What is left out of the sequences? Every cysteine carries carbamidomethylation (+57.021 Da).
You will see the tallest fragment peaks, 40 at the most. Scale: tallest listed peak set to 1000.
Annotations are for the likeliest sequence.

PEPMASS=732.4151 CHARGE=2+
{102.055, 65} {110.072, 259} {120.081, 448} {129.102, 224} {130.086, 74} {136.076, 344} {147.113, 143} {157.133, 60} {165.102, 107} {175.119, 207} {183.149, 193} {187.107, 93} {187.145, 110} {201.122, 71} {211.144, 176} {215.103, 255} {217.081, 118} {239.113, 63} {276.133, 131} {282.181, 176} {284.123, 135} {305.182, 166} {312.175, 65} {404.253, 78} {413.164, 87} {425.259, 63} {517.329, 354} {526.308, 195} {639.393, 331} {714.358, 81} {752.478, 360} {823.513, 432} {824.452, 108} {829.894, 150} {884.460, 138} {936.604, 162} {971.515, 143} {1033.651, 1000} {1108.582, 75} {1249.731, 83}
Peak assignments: y1 at 175.119, y2 at 312.175, y3 at 425.259, y4 at 526.308, y5 at 639.393, y6 at 752.478, y7 at 823.513, y8 at 936.604, y9 at 1033.651, y9++ at 517.329, y11 at 1249.731, b2 at 215.103, b3-H2O at 284.123, b4-H2O at 413.164, a2 at 187.107, internal PL-CO at 183.149, internal PL at 211.144, internal SE at 217.081, internal PLA at 282.181, immonium E at 102.055, immonium H at 110.072
Ranked matches:
1. VDSEPLAILTLHR (prob. 99%)
Modifications: none; Chemical formula: C65H110N18O20; Calculated monoisotopic mass: 1462.8144 Da; Mass error: +0.9 ppm; Explained intensity: 64%; Backbone bonds with an ion: 10 of 12; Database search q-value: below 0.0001; Organism: Mus musculus; Order not fixed by the main ion series: V1-D2, S3-E4
Another precursor seems to contribute: FQVTHTVALGTIGESNYHFGVTYVGTK, 4+, precursor 732.38. Ions: y1 at 147.113, b2 at 276.133, y3 at 305.182, y4 at 404.253, b6 at 714.358, y8 at 824.452, b8 at 884.460, y9 at 971.515, y10 at 1108.582

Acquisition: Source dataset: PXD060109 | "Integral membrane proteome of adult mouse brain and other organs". Taxonomy: Mus musculus. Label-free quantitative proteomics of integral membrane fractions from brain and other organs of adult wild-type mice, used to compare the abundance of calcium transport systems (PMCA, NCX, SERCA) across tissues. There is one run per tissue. Experimental condition: genotype: wild type; material: spleen; extract: integral membrane fraction (carbonate-extracted); time: adult. Digestion: trypsin.